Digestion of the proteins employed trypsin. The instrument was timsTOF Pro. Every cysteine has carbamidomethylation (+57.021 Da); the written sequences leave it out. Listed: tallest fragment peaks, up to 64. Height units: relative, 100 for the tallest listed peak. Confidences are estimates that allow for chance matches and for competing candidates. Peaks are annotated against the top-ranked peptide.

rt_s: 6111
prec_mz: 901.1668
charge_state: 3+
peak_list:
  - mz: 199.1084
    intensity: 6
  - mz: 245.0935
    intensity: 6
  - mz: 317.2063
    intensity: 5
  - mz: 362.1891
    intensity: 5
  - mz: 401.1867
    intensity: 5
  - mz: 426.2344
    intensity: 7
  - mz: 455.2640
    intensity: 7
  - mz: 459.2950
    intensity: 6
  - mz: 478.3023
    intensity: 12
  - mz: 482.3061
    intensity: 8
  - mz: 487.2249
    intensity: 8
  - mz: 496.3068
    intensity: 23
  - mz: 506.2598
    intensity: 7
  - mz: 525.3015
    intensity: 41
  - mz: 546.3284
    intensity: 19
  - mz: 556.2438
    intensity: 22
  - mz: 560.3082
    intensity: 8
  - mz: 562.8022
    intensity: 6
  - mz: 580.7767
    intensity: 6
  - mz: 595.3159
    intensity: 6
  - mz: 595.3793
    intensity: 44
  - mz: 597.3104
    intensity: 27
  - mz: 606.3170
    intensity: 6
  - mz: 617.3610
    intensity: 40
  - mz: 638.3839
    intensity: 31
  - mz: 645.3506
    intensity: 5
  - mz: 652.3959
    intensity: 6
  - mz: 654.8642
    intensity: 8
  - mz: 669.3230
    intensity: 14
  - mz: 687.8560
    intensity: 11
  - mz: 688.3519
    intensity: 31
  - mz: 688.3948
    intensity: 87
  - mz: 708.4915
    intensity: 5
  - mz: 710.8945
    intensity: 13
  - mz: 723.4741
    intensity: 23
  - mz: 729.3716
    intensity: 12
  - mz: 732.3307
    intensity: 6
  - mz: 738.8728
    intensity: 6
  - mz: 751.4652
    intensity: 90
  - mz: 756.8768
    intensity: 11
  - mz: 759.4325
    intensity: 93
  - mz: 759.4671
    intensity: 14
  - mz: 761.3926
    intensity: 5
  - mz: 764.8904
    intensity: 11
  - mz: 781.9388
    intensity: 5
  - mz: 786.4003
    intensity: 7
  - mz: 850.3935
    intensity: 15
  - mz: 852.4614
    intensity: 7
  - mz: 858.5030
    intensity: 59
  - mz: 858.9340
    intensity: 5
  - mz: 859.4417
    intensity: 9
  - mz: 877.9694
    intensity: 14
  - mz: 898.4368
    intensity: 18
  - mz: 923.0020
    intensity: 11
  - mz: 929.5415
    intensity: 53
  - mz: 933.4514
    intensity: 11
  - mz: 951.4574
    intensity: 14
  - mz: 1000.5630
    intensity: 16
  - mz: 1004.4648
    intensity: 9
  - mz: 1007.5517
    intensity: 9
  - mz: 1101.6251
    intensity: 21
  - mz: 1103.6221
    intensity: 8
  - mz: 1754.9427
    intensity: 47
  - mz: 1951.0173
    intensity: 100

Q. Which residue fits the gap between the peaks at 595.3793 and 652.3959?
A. The residue mass of glycine (G) is 57.0215, which matches the gap of 57.0166.

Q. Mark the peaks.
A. y4 = 459.2950, y5 +S = 546.3284, y6 +A = 617.3610, y7 +A = 688.3948, y8 +A = 759.4325, y9 +V = 858.5030, y10 +A = 929.5415, y11 +A = 1000.5630, y12 +T = 1101.6251, y19 = 1951.0173, b5 = 496.3068, b6 +V = 595.3793, b7 +G = 652.3959, b8 +V = 751.4652, b5-H2O = 478.3023, b17-H2O = 1754.9427, a8 = 723.4741, internal-PT = 199.1084, internal-PM(+15.99) = 245.0935, internal-GVPM(+15.99) = 401.1867, internal-PTAVG = 426.2344, internal-PTAVGV = 525.3015

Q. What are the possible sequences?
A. ILPTAVGVPM(+15.99)ELSLYTAAVAAASVNVK
Match confidence: 99%

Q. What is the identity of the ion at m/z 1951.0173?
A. The ion observed at m/z 1951.0173 is y19. It represents the last 19 residues (PMELSLYTAAVAAASVNVK), charge 1+.